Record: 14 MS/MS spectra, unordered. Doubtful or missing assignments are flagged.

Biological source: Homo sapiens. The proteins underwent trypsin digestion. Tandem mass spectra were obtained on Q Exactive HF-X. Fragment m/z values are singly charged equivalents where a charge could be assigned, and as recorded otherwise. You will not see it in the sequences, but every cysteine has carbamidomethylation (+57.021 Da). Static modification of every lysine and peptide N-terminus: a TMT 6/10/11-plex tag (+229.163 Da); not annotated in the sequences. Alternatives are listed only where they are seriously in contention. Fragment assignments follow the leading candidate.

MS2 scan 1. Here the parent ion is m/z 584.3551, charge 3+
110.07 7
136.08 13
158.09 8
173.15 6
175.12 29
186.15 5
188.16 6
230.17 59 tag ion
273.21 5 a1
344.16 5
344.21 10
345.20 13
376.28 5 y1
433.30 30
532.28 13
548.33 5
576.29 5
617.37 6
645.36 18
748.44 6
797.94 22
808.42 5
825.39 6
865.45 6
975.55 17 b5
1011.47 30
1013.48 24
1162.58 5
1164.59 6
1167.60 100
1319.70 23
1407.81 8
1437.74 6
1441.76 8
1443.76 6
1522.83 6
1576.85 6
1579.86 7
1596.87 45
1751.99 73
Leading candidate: ASDKDITVSK (uncertain)

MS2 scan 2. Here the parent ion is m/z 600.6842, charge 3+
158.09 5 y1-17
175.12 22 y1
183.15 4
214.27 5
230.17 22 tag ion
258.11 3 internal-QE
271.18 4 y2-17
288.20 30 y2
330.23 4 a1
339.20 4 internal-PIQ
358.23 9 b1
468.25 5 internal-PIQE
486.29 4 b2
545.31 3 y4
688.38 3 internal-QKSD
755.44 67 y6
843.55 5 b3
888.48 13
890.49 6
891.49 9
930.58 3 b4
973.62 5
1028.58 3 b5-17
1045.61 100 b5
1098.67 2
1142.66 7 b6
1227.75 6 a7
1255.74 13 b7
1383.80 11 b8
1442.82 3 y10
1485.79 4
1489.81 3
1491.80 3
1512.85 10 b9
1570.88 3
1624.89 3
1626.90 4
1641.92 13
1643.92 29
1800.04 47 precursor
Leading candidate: QQKSDPIQEIR (secure)
Monoisotopic mass: 1799.0307 Da; Intensity explained: 79%; Bonds covered: 10 of 10; Protein match: Endoplasmic reticulum resident protein 44 (ERP44, Q9BS26)

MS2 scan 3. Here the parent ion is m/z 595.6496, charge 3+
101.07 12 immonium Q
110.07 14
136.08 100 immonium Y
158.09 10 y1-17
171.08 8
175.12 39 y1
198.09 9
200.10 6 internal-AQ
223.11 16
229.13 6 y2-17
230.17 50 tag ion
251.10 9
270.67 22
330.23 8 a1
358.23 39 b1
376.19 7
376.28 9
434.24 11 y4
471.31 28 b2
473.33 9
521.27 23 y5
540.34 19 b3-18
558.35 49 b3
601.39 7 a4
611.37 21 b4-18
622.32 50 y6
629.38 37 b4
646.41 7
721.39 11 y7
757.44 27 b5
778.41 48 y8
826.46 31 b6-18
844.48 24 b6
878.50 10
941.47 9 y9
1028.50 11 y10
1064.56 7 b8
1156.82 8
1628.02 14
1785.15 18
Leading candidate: QLSAQSYGVTSSTAR (secure)
Monoisotopic mass: 1783.9267 Da; Intensity explained: 81%; Bonds covered: 12 of 14; Protein match: Nuclear pore complex protein Nup153 (NUP153, P49790)

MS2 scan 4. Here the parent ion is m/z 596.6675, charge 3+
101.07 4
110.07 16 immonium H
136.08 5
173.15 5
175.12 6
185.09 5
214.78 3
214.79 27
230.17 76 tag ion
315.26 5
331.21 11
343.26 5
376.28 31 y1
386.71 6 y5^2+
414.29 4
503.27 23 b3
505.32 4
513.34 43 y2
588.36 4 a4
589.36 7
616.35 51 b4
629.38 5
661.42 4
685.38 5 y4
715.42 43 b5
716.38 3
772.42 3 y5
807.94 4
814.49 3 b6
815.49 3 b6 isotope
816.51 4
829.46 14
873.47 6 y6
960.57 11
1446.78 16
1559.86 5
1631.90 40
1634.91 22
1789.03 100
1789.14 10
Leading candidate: DASLVVTTSGDHK (secure)
Monoisotopic mass: 1786.9831 Da; Intensity explained: 49%; Bonds covered: 9 of 12; Protein match: Angio-associated migratory cell protein (AAMP, Q13685)

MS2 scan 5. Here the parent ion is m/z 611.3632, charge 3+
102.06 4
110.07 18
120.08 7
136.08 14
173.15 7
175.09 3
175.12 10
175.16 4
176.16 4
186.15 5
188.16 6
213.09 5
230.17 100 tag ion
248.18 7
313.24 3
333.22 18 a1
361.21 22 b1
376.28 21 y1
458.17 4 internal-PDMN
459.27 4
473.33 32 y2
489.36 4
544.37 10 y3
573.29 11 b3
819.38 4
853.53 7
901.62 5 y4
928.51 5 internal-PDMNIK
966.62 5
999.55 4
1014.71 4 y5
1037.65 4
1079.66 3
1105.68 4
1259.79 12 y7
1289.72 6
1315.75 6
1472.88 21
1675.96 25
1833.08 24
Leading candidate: MPDMNIKAPK (secure)
Monoisotopic mass: 1831.0668 Da; Intensity explained: 53%; Bonds covered: 7 of 9; Protein match: Neuroblast differentiation-associated protein AHNAK (AHNAK, Q09666)

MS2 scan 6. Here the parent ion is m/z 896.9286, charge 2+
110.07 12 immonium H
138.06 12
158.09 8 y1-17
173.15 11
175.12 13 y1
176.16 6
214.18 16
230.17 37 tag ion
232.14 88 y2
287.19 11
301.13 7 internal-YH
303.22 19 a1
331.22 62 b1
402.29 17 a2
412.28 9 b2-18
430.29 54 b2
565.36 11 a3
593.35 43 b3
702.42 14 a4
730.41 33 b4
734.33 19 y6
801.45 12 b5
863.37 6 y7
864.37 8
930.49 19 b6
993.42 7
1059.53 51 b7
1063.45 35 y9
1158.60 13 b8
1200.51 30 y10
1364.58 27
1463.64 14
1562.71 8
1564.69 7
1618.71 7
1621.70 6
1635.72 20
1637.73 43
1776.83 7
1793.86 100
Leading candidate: TVYHAEEVQCDGR (secure)
Monoisotopic mass: 1791.8413 Da; Intensity explained: 66%; Bonds covered: 10 of 12; Protein match: Cysteine and glycine-rich protein 2 (CSRP2, Q16527)

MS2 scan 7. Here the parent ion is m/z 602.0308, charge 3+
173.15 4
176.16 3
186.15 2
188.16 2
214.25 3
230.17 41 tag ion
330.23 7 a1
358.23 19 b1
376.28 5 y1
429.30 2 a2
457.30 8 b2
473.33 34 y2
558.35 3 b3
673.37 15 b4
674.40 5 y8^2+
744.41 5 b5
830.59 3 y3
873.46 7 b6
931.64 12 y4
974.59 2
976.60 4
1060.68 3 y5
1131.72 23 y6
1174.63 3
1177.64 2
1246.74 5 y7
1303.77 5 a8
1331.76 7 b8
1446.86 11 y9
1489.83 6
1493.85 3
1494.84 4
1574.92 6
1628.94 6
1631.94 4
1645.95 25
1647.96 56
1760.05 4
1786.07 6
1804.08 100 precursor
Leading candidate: QVTDAETKPK (secure)
Monoisotopic mass: 1803.0710 Da; Intensity explained: 69%; Bonds covered: 9 of 9; Protein match: Mitotic checkpoint protein BUB3 (BUB3, O43684)

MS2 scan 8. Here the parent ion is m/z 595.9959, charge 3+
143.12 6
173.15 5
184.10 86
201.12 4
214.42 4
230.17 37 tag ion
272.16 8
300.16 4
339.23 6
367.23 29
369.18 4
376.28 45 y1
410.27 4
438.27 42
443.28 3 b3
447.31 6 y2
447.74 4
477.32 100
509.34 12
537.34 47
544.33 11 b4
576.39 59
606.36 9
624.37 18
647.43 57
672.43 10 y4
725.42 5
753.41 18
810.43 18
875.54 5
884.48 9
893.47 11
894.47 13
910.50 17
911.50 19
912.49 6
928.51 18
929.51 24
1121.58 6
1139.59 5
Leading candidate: AAATPESQEPQAK (secure)
Monoisotopic mass: 1784.9674 Da; Intensity explained: 14%; Bonds covered: 5 of 12; Protein match: MARCKS-related protein (MARCKSL1, P49006)

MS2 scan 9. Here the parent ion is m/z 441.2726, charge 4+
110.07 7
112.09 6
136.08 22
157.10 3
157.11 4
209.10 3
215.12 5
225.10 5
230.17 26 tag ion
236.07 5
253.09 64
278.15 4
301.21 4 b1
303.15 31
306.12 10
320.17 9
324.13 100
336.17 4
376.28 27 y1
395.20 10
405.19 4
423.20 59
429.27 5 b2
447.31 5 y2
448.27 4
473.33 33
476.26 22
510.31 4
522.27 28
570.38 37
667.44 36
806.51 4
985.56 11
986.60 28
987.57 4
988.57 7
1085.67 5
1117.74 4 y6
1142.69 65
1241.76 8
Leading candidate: AQSEAEKLAK (probable)
Monoisotopic mass: 1761.0605 Da; Intensity explained: 10%; Bonds covered: 5 of 9; Protein match: Moesin (MSN, P26038)

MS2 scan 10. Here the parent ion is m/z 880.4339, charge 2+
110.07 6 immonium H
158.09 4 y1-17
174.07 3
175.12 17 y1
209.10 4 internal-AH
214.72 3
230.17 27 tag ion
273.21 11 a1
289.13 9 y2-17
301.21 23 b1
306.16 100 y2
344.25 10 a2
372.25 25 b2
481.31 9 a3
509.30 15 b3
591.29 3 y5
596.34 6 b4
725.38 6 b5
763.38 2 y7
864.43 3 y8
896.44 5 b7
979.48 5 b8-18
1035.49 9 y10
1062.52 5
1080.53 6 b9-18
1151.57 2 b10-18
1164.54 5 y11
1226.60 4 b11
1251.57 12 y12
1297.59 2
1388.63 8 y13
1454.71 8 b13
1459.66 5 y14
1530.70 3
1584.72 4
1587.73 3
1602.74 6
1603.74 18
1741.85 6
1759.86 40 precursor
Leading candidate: AAHSEGNTTAGLDMR (secure)
Monoisotopic mass: 1758.8522 Da; Intensity explained: 88%; Bonds covered: 11 of 14; Protein match: T-complex protein 1 subunit beta (CCT2, P78371)

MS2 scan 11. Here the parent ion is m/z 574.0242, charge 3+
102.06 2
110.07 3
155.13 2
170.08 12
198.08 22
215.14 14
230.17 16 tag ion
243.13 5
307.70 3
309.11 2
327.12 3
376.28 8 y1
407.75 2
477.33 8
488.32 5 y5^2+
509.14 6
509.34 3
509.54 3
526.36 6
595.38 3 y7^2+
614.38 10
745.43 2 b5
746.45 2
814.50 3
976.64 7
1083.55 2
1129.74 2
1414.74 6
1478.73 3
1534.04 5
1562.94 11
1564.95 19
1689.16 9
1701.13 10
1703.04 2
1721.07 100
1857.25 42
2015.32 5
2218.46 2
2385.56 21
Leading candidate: TISVDGNKAK (probable)
Monoisotopic mass: 1719.0499 Da; Intensity explained: 9%; Bonds covered: 3 of 9; Protein match: Ras-related protein Rab-18 (RAB18, Q9NP72)

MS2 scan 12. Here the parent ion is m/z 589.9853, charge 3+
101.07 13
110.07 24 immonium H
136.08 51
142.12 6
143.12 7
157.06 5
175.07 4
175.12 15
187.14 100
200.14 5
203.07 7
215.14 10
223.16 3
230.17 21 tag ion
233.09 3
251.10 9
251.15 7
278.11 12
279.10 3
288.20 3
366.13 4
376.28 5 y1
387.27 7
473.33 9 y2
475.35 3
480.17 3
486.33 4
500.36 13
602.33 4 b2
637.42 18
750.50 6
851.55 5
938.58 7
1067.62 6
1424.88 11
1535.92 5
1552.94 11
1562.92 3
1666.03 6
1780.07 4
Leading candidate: WWPAEVCHPK (probable)
Monoisotopic mass: 1766.9332 Da; Intensity explained: 14%; Bonds covered: 3 of 9; Protein match: Histone-lysine N-methyltransferase NSD2 (NSD2, O96028)

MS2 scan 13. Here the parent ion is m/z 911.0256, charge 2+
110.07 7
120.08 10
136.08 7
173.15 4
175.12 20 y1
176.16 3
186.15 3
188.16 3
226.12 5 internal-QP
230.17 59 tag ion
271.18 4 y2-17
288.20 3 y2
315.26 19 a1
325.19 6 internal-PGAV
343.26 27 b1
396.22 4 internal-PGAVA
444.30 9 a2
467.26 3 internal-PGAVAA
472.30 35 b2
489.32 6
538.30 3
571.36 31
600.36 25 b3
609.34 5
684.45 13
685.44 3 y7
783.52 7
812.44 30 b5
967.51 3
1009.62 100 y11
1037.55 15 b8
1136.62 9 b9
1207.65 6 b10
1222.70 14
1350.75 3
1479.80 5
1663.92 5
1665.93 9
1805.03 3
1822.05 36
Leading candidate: LEQPDPGAVAAAAILR (secure)
Monoisotopic mass: 1820.0359 Da; Intensity explained: 68%; Bonds covered: 9 of 15; Protein match: Triokinase/FMN cyclase (TKFC, Q3LXA3)

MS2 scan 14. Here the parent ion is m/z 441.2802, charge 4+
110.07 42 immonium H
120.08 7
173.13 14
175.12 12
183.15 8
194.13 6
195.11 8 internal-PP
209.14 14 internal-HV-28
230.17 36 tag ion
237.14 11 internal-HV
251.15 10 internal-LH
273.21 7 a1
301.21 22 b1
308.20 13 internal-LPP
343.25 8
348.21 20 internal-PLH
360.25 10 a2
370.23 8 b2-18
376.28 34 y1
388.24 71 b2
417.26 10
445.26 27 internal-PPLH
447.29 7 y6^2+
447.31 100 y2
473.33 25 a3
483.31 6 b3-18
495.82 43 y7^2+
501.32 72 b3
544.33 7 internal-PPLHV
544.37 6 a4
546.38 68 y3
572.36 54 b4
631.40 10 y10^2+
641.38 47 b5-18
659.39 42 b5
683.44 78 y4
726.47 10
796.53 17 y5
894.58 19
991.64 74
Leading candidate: ASLASLPPLHVAK (secure)
Monoisotopic mass: 1761.0918 Da; Intensity explained: 85%; Bonds covered: 12 of 12; Protein match: Dynactin subunit 1 (DCTN1, Q14203)